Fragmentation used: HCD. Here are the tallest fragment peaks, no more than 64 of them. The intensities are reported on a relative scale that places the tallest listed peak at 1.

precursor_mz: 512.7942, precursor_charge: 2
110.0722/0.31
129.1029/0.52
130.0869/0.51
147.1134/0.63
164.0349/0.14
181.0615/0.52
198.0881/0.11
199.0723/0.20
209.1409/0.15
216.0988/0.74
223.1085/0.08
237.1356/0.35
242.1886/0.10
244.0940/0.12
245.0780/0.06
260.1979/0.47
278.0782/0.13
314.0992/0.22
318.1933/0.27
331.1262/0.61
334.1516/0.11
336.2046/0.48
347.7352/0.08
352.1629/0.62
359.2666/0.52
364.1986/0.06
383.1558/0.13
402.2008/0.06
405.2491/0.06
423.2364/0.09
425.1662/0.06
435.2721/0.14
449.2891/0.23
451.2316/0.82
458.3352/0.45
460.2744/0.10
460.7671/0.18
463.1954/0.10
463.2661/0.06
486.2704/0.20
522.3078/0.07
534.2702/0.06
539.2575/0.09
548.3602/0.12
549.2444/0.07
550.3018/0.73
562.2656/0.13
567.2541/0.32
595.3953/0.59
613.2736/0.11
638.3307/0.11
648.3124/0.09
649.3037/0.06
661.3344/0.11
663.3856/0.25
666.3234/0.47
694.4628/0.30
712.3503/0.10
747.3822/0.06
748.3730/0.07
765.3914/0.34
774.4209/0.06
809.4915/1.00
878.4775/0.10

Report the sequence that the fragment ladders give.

The precursor sits at m/z 512.7942 with charge 2+, so the neutral mass is 1023.574 Da.

We read the y series from the C-terminus, starting from water plus a proton (19.018):
y1 147.1134: +128.0956 = K
y2 260.1979: +113.0845 = L/I
y3 359.2666: +99.0687 = V
y4 458.3352: +99.0686 = V
y5 595.3953: +137.0601 = H
y6 694.4628: +99.0675 = V
y7 809.4915: +115.0287 = D
Last y ion to whole peptide (MH+): 215.09 = a gap (could be N + T, or Q + S, in either order)

Take a proton (1.007) as the start and read the b series from the N-terminus:
b2 216.0988: +215.0915 = a gap (could be N + T, or Q + S, in either order)
b3 331.1262: +115.0274 = D
b5 567.2541: +236.1279 = a gap (could be H + V, in either order)
b6 666.3234: +99.0693 = V
b7 765.3914: +99.0680 = V
b8 878.4775: +113.0861 = L/I
Delta (MH+ - H2O - last b): 128.09 = K

Result: [gap 215.0915]DVHVVLK, incomplete where a mass is shown. Mass does not tell L from I, so L stands for either.

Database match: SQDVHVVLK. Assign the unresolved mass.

SQ accounts for the 215.0915 gap (calc. 215.091).
Calculated mass 1023.571 Da; observed 1023.574 Da.

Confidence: very strong
Fragment assignments:
| m/z | ion |
|---|---|
| 110.0722 | Imm-H |
| 129.1029 | y1-H2O |
| 130.0869 | y1-NH3 |
| 147.1134 | y1 |
| 198.0881 | b2-H2O |
| 199.0723 | b2-NH3 |
| 209.1409 | int. VH-CO |
| 216.0988 | b2 |
| 237.1356 | int. VH |
| 242.1886 | y2-H2O |
| 244.0940 | int. QD |
| 260.1979 | y2 |
| 314.0992 | b3-NH3 |
| 331.1262 | b3 |
| 336.2046 | int. VHV |
| 347.7352 | y6++ |
| 352.1629 | int. DVH |
| 359.2666 | y3 |
| 405.2491 | y7++ |
| 435.2721 | int. VHVV |
| 449.2891 | int. HVVL |
| 451.2316 | int. DVHV |
| 458.3352 | y4 |
| 460.2744 | y8-H2O++ |
| 460.7671 | y8-NH3++ |
| 539.2575 | a5 |
| 549.2444 | b5-H2O |
| 567.2541 | b5 |
| 595.3953 | y5 |
| 638.3307 | a6 |
| 648.3124 | b6-H2O |
| 666.3234 | b6 |
| 694.4628 | y6 |
| 747.3822 | b7-H2O |
| 765.3914 | b7 |
| 809.4915 | y7 |
| 878.4775 | b8 |